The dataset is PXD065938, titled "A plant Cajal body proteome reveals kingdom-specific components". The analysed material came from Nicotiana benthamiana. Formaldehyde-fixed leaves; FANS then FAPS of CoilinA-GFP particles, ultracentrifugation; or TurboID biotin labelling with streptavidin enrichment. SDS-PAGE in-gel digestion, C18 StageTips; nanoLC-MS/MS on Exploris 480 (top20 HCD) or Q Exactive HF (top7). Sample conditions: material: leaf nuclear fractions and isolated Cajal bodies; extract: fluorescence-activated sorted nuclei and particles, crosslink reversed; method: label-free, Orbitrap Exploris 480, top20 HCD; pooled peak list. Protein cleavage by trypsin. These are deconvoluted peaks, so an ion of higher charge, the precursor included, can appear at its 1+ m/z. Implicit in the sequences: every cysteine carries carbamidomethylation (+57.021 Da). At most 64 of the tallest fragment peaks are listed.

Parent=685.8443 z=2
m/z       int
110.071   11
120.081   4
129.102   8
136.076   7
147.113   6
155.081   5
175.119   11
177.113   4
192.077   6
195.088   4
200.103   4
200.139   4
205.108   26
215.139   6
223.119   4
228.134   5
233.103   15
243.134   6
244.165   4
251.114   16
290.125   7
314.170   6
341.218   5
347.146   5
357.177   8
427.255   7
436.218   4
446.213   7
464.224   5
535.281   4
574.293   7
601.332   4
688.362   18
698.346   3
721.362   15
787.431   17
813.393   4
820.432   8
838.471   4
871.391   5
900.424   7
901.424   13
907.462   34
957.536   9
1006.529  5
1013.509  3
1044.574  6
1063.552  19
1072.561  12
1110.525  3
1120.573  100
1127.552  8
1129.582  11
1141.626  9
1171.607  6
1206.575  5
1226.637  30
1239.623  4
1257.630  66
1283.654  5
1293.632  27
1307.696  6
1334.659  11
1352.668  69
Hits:
1. [+42.0106]-AHGGVSVFGGVGER (more likely than not)
Ion assignments: 1120.573: y12+, 1257.630: y13+, 907.462: y9+, 1063.552: y11+, 251.114: b2+, 721.362: y7+, 233.103: b2-H2O+, 175.119: y1+, 110.071: Imm-H, 820.432: y8+, 574.293: y6+, 290.125: b3-H2O+, 446.213: b5-H2O+, 1006.529: y10+, 347.146: b4-H2O+, 464.224: b5+, 223.119: a2+, 1239.623: y13-H2O+, 120.081: Imm-F, 195.088: internal-HG